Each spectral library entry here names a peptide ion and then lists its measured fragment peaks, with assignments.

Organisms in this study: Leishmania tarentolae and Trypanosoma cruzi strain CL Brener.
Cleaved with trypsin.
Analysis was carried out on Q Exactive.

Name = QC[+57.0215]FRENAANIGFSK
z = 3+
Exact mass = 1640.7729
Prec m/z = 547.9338
# Ion m/z, Int., label
120.081, 868, immonium F
129.066, 246, 
129.102, 566, y_1-H2O
130.086, 246, y_1-NH3
133.043, 198, immonium C(cam)
146.092, 102, 
147.113, 470, y_1
186.087, 61, int. NA
200.139, 157, int. NI-CO
205.957, 119, 
216.134, 273, y_2-H2O
220.925, 104, 
228.134, 172, int. NI
234.145, 810, y_2
243.091, 96, 
244.073, 195, 
265.960, 174, 
272.070, 350, b_2-NH3
285.155, 59, int. NIG
318.791, 108, 
336.803, 149, 
355.170, 84, 
381.215, 231, y_3
387.156, 125, 
400.194, 110, int. REN
409.173, 119, b_6-H2O++
409.670, 168, b_6-NH3++
417.193, 60, 
419.139, 129, b_3-NH3
430.696, 102, 
438.234, 957, y_4
444.692, 58, b_7-H2O++
445.187, 337, b_7-NH3++
480.216, 61, b_8-H2O++
502.701, 157, 
530.275, 271, 
536.254, 132, 
537.232, 741, b_9-H2O++
541.928, 898, precursor-H2O+++
542.263, 999, precursor-NH3+++
551.318, 319, y_5
561.302, 108, 
575.238, 259, b_4-NH3
593.775, 63, b_10-H2O++
594.279, 104, 
603.816, 106, y_11++
622.285, 470, b_11-H2O++
629.344, 307, 
648.338, 161, y_6-NH3
665.360, 699, y_6
677.350, 357, y_12++
698.364, 111, 
704.278, 214, b_5-NH3
736.395, 363, y_7
757.366, 183, y_13++
789.371, 177, 
807.442, 59, y_8
818.323, 685, b_6-NH3
861.372, 166, 
872.341, 61, 
889.362, 434, b_7-NH3
960.401, 170, b_8-NH3
1057.421, 118, 
1074.444, 283, b_9-NH3
Confidence: 0.99

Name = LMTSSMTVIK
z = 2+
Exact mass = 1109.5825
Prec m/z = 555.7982
# Ion m/z, Int., label
85.011, 205, 
85.102, 44, 
86.007, 130, 
86.097, 509, immonium L/I
92.017, 36, 
96.941, 68, 
100.022, 264, 
104.053, 144, immonium M
105.034, 185, 
112.023, 55, 
129.103, 72, y_1-H2O
131.994, 672, 
147.113, 136, y_1
169.134, 925, 
201.865, 44, 
205.958, 179, 
210.026, 472, 
217.138, 999, a_2
219.877, 209, 
245.133, 345, b_2
260.199, 122, y_2
262.919, 39, 
264.876, 39, 
265.963, 68, 
302.939, 52, 
318.794, 77, 
323.893, 44, 
336.806, 121, 
340.905, 59, 
359.267, 64, y_3
362.958, 43, 
376.863, 137, 
378.866, 61, 
379.850, 76, 
392.879, 79, 
394.873, 54, 
397.859, 56, 
401.191, 42, 
408.786, 52, 
426.801, 54, 
452.849, 124, 
453.734, 49, 
460.317, 56, y_4
466.867, 52, 
467.748, 58, 
490.255, 124, y_9-H2O++
491.878, 44, 
495.274, 60, 
589.273, 119, 
678.393, 77, y_6
765.421, 188, y_7
866.469, 682, y_8
997.491, 50, 
Confidence: 0.99

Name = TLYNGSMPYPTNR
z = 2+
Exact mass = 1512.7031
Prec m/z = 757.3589
# Ion m/z, Int., label
136.076, 316, immonium Y
175.121, 31, y_1
178.055, 35, 
187.145, 551, a_2
210.027, 30, 
215.140, 321, b_2
278.115, 47, int. YN
299.064, 34, 
318.796, 25, 
378.203, 29, b_3
387.133, 28, 
470.237, 52, y_4-NH3
487.265, 367, y_4
493.999, 28, 
582.145, 28, 
650.330, 28, y_5
730.357, 33, y_6-NH3
747.383, 999, y_6
878.420, 266, y_7
965.455, 138, y_8
1022.481, 439, y_9
1136.517, 380, y_10
1282.552, 36, y_11-NH3
1299.588, 261, y_11
Confidence: 0.99

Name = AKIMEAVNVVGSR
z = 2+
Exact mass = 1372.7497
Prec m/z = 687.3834
# Ion m/z, Int., label
105.034, 188, 
113.834, 92, 
123.045, 101, 
129.103, 929, 
167.057, 98, 
178.055, 93, 
200.140, 466, b_2
205.958, 141, 
210.026, 616, 
239.096, 137, 
265.962, 895, 
270.181, 115, 
295.214, 113, b_3-H2O
313.224, 166, b_3
336.804, 358, 
356.072, 115, 
357.069, 132, 
359.029, 135, 
361.028, 483, 
410.887, 122, 
421.999, 109, 
430.089, 142, 
431.088, 152, 
432.090, 327, 
439.824, 130, 
453.735, 330, 
457.833, 158, 
529.912, 167, 
541.660, 460, 
615.602, 138, 
631.354, 154, y_6
651.852, 119, 
730.420, 191, y_7
801.466, 600, y_8
930.503, 939, y_9
1061.544, 999, y_10
1174.626, 812, y_11
Confidence: 0.99